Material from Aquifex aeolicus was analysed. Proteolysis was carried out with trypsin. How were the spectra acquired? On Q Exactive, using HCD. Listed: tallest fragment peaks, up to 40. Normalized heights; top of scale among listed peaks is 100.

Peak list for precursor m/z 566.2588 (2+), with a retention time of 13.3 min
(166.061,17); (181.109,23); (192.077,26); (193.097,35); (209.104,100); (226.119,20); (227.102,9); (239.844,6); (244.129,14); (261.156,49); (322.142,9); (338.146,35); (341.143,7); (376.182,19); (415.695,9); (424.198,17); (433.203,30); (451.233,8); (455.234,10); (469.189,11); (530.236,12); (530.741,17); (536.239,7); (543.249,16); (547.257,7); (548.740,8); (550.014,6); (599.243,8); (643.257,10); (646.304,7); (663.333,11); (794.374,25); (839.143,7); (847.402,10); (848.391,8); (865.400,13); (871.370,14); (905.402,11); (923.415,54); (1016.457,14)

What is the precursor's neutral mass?
Multiplying (m/z − 1.00728) by 2 gives a neutral mass of 1130.503 Da.

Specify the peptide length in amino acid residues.
The peptide is 10 residues long.

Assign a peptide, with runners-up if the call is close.
AHEMSSIDNK
Probability correct: 99%

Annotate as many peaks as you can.
a2 (181.109); b2 (209.104); y2-NH3 (244.129); y2 (261.156); b3 (338.146); y3 (376.182); b4 (469.189); y9++ (530.741); b6 (643.257); y6-NH3 (646.304); y6 (663.333); y7 (794.374); b8 (871.370); y8-H2O (905.402); y8 (923.415)

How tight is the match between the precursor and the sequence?
The error is +0.4 ppm, given a calculated m/z of 566.2586.

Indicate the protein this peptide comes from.
Bifunctional NAD(P)H-hydrate repair enzyme Nnr (nnr, O67377), residues 6 to 15.